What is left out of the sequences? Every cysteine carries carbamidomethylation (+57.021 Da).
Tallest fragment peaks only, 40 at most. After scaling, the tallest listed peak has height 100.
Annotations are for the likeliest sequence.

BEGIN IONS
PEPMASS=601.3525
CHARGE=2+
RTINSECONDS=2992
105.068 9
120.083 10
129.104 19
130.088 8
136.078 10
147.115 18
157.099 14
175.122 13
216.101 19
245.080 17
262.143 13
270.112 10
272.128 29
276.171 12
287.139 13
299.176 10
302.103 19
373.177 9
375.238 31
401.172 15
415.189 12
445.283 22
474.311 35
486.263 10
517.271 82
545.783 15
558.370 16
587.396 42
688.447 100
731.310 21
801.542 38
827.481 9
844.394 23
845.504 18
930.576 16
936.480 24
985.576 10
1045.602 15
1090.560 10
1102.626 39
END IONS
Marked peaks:
  175.122 y1+
  276.171 y2+
  375.238 y3+
  474.311 y4+
  587.396 y5+
  688.447 y6+
  930.576 y8+
  1045.602 y9+
  1102.626 y10+
  157.099 b2+
  272.128 b3+
  401.172 b4+
  129.104 a2+
  373.177 a4+
  245.080 internal-DE
  302.103 internal-GDE
  415.189 internal-GDEL
Putative peptide: VGDELTLVVTR
Probability: 99%
Modifications: none
Formula: C52H92N14O18
Theoretical neutral mass: 1200.6714 Da
Mass error: +15.8 ppm
Bond coverage: 10 of 10
Observed mass: 1200.690 Da
Stretches of unproven order: none
Another precursor seems to contribute: VYTHDDIIGTEIGGALK (3+, m/z 601.33): y1+ 147.115, y5+ 445.283, y6+ 558.370, b6+ 731.310, b7+ 844.394

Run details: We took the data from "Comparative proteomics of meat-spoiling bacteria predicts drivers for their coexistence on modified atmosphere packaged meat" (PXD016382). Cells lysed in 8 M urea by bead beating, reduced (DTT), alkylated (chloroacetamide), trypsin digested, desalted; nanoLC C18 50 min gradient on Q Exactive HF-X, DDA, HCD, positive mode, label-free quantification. Sample details: material: bacterial cells; medium: meat simulation medium; time: exponential growth phase. The protease used was trypsin. Fragment spectra were generated by HCD and measured on Q Exactive HF-X.